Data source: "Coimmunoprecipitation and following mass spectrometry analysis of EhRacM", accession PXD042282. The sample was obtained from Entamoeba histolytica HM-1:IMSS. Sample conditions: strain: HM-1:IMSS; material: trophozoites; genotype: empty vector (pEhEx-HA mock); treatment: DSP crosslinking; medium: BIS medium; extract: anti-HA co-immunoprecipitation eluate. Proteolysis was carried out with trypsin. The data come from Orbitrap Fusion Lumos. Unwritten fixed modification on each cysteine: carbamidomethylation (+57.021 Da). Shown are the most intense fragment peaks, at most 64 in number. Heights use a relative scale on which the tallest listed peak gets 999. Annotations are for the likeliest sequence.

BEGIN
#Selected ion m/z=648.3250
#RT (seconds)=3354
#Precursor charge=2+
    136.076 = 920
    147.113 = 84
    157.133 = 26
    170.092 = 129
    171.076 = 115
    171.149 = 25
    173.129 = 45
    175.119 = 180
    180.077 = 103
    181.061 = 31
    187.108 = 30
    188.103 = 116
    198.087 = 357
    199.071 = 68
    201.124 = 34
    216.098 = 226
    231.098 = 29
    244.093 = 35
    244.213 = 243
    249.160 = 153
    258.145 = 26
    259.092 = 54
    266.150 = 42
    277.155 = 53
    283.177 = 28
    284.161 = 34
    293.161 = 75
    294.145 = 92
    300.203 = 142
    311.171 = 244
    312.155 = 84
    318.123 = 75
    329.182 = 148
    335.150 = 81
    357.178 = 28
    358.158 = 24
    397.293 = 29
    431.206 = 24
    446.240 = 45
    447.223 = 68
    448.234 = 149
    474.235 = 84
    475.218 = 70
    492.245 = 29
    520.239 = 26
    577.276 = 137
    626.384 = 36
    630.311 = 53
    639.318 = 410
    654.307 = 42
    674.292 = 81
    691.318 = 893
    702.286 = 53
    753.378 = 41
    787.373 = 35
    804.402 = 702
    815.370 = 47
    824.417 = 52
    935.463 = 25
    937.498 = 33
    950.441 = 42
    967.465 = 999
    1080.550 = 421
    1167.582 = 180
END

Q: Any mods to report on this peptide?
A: No, none to report.

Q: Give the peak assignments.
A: 136.076 (immonium Y); 173.129 (int SI-CO); 175.119 (y1); 188.103 (a2); 198.087 (b2-H2O); 199.071 (b2-NH3); 201.124 (int SI); 216.098 (b2); 244.093 (int NE); 249.160 (int IY-CO); 277.155 (int IY); 311.171 (b3-H2O); 312.155 (b3-NH3); 318.123 (y2-NH3); 329.182 (b3); 335.150 (y2); 357.178 (int INE); 431.206 (y3-NH3); 448.234 (y3); 474.235 (b4-H2O); 475.218 (b4-NH3); 492.245 (b4); 520.239 (int YINE); 577.276 (y4); 639.318 (prec-H2O++); 674.292 (y5-NH3); 691.318 (y5); 787.373 (y6-NH3); 804.402 (y6); 950.441 (y7-NH3); 967.465 (y7); 1080.550 (y8); 1167.582 (y9)

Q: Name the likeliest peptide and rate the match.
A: QSIYINELCR
Est. probability: 99%
Also possible: none

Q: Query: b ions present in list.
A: b2, b3 and b4.

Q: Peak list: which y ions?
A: y1, y2, y3, y4, y5, y6, y7, y8 and y9.

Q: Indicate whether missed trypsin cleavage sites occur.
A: None present.